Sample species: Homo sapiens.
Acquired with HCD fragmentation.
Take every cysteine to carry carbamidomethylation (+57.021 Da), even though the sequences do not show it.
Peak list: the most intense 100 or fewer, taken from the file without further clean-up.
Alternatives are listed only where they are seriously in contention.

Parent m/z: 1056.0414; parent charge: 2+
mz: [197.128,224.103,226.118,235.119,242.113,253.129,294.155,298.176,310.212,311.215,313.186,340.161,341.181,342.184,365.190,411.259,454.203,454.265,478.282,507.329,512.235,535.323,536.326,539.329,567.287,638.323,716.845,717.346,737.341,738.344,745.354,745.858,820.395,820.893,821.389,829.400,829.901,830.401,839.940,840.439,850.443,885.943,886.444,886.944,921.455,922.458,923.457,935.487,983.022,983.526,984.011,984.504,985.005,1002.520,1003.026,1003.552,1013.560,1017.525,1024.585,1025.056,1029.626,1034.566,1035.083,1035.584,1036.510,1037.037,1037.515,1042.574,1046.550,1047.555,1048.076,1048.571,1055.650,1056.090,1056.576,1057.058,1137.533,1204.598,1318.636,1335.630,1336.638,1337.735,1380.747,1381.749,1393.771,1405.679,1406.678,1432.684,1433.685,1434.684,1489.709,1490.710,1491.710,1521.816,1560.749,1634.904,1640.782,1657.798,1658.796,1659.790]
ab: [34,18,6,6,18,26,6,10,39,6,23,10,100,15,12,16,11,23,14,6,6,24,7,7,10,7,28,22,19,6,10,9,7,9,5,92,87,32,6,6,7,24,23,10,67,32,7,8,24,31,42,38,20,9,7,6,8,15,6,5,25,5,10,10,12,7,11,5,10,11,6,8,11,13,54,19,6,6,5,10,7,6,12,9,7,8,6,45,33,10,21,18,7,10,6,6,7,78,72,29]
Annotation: 253.129: y2, 340.161: y3, 454.203: y4, 567.287: y5, 638.323: y6, 921.455: y8, 1137.533: y10, 1335.630: y12, 1432.684: y13, 716.845: y13++, 1489.709: y14, 745.354: y14++, 1560.749: y15, 1657.798: y16, 829.400: y16++, 885.943: y17++, 984.011: y19++, 242.113: b2, 341.181: b3, 454.265: b4, 235.119: y2-H2O, 820.395: y16-H2O++, 820.893: y16-NH3++, 224.103: b2-H2O, 313.186: a3, 197.128: internal PV, 226.118: internal PAG, 310.212: internal PVL, 512.235: internal PPTTD, 535.323: internal PVLPAG, 311.215: internal PVL iso1, 342.184: b3 iso1, 536.326: internal PVLPAG iso1, 717.346: y13++ iso1, 745.858: y14++ iso1, 821.389: y16-NH3++ iso1, 829.901: y16++ iso1, 830.401: y16++ iso2, 886.444: y17++ iso1, 886.944: y17++ iso2, 922.458: y8 iso1, 923.457: y8 iso2, 984.504: y19++ iso1, 985.005: y19++ iso2, 1336.638: y12 iso1, 1433.685: y13 iso1, 1434.684: y13 iso2, 1490.710: y14 iso1, 1491.710: y14 iso2, 1658.796: y16 iso1, 1659.790: y16 iso2
Candidate sequences:
* (carb)-TPVLPAGPPTTDPWALNSPH | fairly high
Modified residues: carbamylation on the N-terminus; Elemental formula: C96H143N25O29